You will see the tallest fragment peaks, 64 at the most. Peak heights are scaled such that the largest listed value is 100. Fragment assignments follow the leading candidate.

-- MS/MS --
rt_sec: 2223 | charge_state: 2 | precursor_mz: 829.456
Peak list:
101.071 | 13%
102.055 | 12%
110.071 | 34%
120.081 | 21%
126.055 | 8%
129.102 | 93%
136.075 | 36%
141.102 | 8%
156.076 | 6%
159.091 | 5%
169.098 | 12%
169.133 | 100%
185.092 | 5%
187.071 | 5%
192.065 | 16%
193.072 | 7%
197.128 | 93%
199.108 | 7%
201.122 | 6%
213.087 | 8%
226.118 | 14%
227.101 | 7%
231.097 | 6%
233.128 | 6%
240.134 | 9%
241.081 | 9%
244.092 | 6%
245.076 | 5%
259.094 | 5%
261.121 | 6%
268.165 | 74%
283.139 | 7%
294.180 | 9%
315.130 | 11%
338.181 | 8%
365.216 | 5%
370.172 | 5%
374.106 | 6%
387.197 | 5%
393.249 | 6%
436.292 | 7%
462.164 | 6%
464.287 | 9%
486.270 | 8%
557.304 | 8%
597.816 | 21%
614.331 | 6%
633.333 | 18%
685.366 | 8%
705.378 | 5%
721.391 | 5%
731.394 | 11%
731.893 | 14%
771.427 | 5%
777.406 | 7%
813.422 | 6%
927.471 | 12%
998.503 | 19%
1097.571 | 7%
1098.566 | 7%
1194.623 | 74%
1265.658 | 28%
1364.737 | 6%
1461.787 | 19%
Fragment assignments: 338.181 is y2 +RY | 614.331 is y4 +YI | 685.366 is y5 +A | 813.422 is y6 +Q | 927.471 is y7 +N | 998.503 is y8 +A | 1097.571 is y9 +V | 1194.623 is y10 +P | 597.816 is y10++ | 1265.658 is y11 +A | 633.333 is y11++ | 1364.737 is y12 +V | 1461.787 is y13 +P | 731.394 is y13++ | 197.128 is b2 +PV | 294.180 is b3 +P | 393.249 is b4 +V | 464.287 is b5 +A | 169.133 is a2 | 436.292 is a5 | 141.102 is int(AP-CO) | 169.098 is int(AP) | 268.165 is int(PVA) | 365.216 is int(PVAP) | 101.071 is imm(Q) | 136.075 is imm(Y) | 731.893 is y13++ M+1 | 1098.566 is y9 M+1
Suggested sequence: PVPVAPVANQAYIRY [secure]
Formula: C78H120N20O20
Calculated mass: 1656.8988 Da
Explained intensity: 62%
Bond coverage: 11 of 14
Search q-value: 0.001
Residues the ladder does not order: P1-V2, Y12-I13, R14-Y15

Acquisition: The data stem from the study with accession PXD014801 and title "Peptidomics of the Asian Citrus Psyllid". organism=Diaphorina citri. Which protease was used? None; the peptides were measured undigested. Acquisition was done on Orbitrap Fusion Lumos.